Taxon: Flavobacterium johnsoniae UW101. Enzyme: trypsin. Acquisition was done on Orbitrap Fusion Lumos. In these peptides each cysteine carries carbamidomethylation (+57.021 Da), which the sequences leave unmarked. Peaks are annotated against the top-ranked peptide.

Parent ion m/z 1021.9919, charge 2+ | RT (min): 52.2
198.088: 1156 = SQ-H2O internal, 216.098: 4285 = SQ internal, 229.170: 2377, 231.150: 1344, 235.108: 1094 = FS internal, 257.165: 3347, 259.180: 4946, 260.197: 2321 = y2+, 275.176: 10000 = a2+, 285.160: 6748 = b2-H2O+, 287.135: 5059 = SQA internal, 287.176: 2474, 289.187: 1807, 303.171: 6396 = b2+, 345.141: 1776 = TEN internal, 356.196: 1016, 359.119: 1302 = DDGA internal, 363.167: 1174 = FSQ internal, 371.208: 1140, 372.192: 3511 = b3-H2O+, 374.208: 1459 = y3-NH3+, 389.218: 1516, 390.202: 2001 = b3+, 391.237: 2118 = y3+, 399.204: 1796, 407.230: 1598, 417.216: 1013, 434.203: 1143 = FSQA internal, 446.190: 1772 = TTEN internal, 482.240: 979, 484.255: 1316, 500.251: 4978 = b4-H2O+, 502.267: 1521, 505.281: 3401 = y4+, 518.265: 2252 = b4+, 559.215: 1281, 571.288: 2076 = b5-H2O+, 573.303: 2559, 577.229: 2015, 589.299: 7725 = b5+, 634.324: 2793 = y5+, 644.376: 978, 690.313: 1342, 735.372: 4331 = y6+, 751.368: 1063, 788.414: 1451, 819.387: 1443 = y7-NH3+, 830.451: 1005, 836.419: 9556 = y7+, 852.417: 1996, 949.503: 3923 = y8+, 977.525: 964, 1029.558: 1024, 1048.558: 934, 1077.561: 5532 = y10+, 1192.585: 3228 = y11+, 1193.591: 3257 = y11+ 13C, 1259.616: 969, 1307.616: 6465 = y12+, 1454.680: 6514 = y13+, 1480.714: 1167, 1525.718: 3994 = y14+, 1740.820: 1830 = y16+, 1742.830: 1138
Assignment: [Acetyl]-LFSQAFDDGAITTENMLK
Confidence: 0.85
Formula: C90H139N21O31S
Monoisotopic mass: 2041.9667 Da
Mass error: +1.3 ppm
Bond coverage: 14 of 17
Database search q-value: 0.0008
Observed mass: 2041.969 Da